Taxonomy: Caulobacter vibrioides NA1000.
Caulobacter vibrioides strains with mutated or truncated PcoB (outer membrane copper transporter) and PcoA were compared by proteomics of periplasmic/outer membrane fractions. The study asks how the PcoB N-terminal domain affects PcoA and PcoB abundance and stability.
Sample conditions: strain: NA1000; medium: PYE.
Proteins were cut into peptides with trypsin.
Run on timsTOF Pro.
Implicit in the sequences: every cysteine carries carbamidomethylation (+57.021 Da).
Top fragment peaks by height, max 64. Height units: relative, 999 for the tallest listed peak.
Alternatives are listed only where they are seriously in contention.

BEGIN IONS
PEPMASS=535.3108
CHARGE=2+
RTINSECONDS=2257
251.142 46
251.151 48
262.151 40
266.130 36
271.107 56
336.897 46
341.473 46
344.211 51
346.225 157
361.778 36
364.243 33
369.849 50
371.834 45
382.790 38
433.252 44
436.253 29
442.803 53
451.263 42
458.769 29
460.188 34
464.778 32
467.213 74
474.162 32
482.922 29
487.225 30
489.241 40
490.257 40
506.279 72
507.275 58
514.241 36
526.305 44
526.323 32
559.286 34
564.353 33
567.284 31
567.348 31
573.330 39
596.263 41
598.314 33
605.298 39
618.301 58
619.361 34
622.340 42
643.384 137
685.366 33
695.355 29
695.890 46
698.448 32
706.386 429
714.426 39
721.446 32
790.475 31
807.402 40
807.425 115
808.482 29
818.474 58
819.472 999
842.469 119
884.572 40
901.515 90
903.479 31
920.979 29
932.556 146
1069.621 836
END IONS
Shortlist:
1) HLLSLSPFR | 0.99
Mods: none | Bonds covered: 5 of 8 | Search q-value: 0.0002 | From protein: UPF0262 protein CCNA_02430 (CCNA_02430, B8GZA6) | Location: 79-87 | Species: Caulobacter vibrioides
Peak labels:
- 506.279: y4
- 619.361: y5
- 706.386: y6
- 819.472: y7
- 932.556: y8
- 251.151: b2
- 451.263: b4
- 564.353: b5
- 489.241: y4-NH3
- 346.225: b3-H2O
- 433.252: b4-H2O
- 526.305: precursor-H2O++
- 1069.621: precursor